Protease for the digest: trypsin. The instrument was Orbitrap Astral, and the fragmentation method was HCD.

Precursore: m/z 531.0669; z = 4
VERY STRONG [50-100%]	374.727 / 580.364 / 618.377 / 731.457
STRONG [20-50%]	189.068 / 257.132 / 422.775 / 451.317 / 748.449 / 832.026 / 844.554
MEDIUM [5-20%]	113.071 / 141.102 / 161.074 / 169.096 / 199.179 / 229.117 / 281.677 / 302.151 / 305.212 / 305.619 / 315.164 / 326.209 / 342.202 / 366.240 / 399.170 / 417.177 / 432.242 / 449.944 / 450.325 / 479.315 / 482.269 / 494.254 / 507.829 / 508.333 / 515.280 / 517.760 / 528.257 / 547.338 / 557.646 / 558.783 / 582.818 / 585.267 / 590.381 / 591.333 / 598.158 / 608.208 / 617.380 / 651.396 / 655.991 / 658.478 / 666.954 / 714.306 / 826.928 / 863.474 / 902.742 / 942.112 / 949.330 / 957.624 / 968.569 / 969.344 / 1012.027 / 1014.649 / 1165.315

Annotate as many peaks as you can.
451.317 [y1 +K[TMTpro]] | 580.364 [y2 +E] | 651.396 [y3 +A] | 748.449 [y4 +P] | 374.727 [y4 2+] | 863.474 [y5 +D] | 432.242 [y5 2+] | 582.818 [y8 2+ +GML] | 547.338 [b2 +[TMTpro]-EL] | 618.377 [b3 +A] | 731.457 [b4 +I] | 844.554 [b5 +L] | 957.624 [b6 +L] | 1014.649 [b7 +G] | 281.677 [y2-H2O 2+] | 590.381 [a3] | 141.102 [int. PA-CO] | 161.074 [int. GM-CO] | 169.096 [int. PA] | 189.068 [int. GM] | 229.117 [int. LD] | 302.151 [int. LGM] | 417.177 [int. GMLD] | 305.212 [intact tag]

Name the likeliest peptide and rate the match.
[TMTpro]-ELAILLGMLDPAEK[TMTpro]
P(correct): 99%